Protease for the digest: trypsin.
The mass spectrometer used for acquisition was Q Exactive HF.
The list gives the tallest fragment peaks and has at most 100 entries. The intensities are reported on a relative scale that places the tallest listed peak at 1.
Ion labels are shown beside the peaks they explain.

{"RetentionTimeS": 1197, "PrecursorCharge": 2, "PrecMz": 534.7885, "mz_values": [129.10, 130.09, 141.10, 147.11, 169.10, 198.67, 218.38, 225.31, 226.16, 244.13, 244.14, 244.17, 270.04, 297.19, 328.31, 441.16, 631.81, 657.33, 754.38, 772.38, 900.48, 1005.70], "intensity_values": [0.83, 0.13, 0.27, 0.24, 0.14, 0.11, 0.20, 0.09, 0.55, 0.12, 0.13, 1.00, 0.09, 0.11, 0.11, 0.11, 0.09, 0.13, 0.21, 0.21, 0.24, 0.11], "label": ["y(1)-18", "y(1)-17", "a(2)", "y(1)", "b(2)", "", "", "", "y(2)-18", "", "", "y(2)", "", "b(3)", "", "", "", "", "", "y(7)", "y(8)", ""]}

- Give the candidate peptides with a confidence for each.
  APKQEEAAPK
Estimated confidence: 99%

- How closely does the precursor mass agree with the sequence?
  Expected m/z 534.7878; deviation +1.2 ppm.

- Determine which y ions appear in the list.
  y1, y2, y7 and y8.